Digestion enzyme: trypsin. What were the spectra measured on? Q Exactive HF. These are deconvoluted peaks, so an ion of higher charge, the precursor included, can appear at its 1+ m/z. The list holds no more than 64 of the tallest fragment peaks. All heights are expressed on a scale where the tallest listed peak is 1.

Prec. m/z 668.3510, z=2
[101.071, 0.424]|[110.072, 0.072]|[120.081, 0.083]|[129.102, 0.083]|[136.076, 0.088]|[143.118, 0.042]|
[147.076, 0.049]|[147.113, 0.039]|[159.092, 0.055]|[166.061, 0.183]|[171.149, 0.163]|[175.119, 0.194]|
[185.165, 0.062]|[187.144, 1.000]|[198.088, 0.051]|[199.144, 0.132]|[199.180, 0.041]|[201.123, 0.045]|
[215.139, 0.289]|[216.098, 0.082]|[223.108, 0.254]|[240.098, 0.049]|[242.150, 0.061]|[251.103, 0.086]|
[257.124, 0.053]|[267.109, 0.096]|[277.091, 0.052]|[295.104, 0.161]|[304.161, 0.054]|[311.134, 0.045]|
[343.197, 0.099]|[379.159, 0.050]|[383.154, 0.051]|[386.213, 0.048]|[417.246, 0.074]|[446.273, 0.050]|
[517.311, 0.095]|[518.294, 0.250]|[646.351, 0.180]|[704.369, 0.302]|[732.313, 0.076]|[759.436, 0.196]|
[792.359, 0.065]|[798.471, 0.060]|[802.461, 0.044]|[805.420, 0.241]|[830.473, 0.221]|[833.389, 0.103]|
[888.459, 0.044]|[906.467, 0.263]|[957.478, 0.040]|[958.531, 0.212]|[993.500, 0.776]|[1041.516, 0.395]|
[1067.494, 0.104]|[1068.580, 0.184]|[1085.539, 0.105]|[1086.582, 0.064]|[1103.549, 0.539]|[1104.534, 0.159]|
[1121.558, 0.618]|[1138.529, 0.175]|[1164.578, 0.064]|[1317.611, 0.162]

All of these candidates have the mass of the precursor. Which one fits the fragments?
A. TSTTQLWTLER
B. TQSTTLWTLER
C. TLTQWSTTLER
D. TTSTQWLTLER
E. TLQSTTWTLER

E, that is, TLQSTTWTLER. Matched b and y ions: 5 for A, 5 for B, 6 for C, 4 for D and 11 for E.

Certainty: almost certain, 99%
Assigned peaks:
101.071 Q immonium
159.092 W immonium
175.119 y1
187.144 a2
198.088 QS-H2O internal
215.139 b2
216.098 QS internal
242.150 LQ internal
304.161 y2
343.197 b3
417.246 y3
518.294 y4
704.369 y5
805.420 y6
888.459 y7-H2O
906.467 y7
993.500 y8
1103.549 y9-H2O
1104.534 y9-NH3
1121.558 y9